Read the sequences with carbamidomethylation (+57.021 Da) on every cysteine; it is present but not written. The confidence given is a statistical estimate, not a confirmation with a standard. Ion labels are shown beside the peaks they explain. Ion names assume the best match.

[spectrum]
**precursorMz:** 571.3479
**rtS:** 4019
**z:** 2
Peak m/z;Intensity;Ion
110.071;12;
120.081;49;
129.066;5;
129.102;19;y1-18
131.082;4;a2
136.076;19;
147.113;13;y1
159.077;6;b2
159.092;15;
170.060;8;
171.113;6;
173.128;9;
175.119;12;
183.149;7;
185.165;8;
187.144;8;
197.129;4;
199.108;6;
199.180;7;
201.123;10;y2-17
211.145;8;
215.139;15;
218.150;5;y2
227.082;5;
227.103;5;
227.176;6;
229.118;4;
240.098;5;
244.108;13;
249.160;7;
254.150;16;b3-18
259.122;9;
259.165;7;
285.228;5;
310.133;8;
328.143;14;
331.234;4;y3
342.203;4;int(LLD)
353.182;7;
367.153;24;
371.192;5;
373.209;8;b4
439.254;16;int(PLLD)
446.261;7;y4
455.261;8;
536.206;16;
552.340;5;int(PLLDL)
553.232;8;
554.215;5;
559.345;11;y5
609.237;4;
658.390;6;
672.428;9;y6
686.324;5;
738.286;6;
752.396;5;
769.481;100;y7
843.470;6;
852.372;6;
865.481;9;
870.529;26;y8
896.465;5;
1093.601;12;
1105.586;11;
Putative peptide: GTITPLLDLAK (prob. 99%)
Chemical formula: C52H92N12O16
Calculated monoisotopic mass: 1140.6754 Da
Precursor mass error: +5.1 ppm
Bond coverage: 9 of 10
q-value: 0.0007
Precursor neutral mass: 1140.681 Da
Cleavage: one end was not made by the enzyme

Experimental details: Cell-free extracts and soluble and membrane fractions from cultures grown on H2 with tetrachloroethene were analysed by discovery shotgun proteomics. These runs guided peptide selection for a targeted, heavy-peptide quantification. The proteins underwent trypsin digestion. Data were collected on Orbitrap Exploris 480.